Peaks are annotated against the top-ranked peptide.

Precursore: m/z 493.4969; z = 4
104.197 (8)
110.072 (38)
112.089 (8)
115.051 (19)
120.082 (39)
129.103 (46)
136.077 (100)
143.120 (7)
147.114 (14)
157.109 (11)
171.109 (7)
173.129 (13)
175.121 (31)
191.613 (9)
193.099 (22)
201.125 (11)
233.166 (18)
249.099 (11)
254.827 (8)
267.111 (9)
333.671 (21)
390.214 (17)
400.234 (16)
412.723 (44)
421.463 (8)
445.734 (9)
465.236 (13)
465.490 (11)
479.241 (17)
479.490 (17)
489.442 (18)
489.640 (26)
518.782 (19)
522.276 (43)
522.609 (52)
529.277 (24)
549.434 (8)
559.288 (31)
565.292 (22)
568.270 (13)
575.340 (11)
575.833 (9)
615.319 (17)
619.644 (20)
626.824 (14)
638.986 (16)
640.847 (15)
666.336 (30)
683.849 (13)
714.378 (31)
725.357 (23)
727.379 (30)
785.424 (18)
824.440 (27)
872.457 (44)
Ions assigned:
ion	m/z
H immonium	110.072
R-NH3 immonium	112.089
b2	115.051
F immonium	120.082
Y immonium	136.077
y1-H2O	157.109
y1	175.121
int. EH-H2O	249.099
int. EH	267.111
y5^2+	333.671
y6^2+	390.214
y3	400.234
y7-H2O^2+	445.734
y15^4+	479.241
y15^4+ isotope	479.490
y8^2+	518.782
y12^3+	522.276
y12^3+ isotope	522.609
y4	529.277
y13^3+	565.292
y14^3+	619.644
y10^2+	640.847
y5	666.336
y11^2+	714.378
Interpretation: GGYEHFMLKEIHEQPR
Match confidence: 99%
Close rivals: nothing close
Formula: C88H131N25O25S
Monoisotopic mass: 1969.9469 Da
Cleavages seen: 12 of 15
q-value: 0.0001
Protein: Glutamine--fructose-6-phosphate aminotransferase [isomerizing] (glmS, A0A8S0VW29)
Protein's organism: Acididesulfobacillus acetoxydans
Measured neutral mass: 1969.958 Da
Residues whose order the peaks leave open: M7-L8, K9-E10, Q14-P15

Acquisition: This one is from Acididesulfobacillus acetoxydans. The sample: strain: DSM 29876; material: cells; medium: anoxic basal medium with glycerol and yeast extract; time: mid-exponential phase; treatment: sulfate as electron acceptor (20 mM sulfate). Peptides were generated by digestion with trypsin. Instrument: Orbitrap Exploris 480; fragmentation: HCD.